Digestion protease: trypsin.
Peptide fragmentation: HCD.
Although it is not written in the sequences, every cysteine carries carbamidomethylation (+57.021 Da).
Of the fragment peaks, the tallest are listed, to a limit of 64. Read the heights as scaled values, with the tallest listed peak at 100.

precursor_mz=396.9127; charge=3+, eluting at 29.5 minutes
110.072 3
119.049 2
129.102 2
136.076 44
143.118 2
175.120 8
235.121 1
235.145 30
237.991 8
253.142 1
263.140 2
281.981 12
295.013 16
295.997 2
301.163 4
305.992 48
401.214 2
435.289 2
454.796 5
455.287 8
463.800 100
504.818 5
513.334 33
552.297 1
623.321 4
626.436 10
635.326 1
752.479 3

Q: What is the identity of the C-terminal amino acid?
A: Arginine, written R.

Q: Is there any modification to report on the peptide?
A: No reportable modification.

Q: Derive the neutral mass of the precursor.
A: Take the m/z, subtract 1.00728, multiply what remains by 3, and you get 1187.716 Da.

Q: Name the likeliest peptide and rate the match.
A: YVGSRPIKLR
ID confidence: 99%

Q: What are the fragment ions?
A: 136.076 Y immonium, 175.120 y1, 235.145 a2, 263.140 b2, 301.163 GSR internal, 435.289 y7^2, 454.796 y8-H2O^2, 455.287 y8-NH3^2, 463.800 y8^2, 504.818 y9-NH3^2, 513.334 y9^2, 626.436 y5

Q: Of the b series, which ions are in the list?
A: b2.

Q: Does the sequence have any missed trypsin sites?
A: 1, namely after K8.

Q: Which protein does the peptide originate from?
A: RNA-binding protein 42 (RBM42, Q9BTD8), residues 446 to 455.